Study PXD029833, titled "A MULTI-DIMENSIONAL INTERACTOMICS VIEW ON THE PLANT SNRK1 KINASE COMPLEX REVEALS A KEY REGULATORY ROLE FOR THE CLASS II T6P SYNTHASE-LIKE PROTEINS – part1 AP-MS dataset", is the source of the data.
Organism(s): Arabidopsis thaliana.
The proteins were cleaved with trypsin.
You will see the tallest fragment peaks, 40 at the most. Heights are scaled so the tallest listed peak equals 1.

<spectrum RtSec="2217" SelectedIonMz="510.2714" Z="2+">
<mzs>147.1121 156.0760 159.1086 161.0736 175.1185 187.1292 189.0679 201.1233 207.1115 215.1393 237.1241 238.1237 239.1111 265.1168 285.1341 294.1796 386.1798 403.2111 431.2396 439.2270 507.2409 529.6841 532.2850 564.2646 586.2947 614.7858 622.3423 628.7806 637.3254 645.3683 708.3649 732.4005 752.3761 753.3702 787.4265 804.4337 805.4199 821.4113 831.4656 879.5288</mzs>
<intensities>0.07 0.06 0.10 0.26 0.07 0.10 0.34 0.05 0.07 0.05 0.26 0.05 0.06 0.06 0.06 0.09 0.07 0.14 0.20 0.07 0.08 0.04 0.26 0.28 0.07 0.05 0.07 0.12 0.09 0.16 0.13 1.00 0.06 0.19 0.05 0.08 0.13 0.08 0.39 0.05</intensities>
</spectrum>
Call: GMVSITHFK - 0.99
Modifications: none | Share of listed intensity explained: 56% | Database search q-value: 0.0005 | Measured neutral mass: 1018.528 Da
Assignments: y1 147.1121, y2 294.1796, y3 431.2396, y4 532.2850, y5 645.3683, y6 732.4005, y7 831.4656, b2 189.0679, a2 161.0736, int(SI) 201.1233, int(IT) 215.1393, int(TH) 239.1111, int(HF) 285.1341, int(THF) 386.1798, int(SITH) 439.2270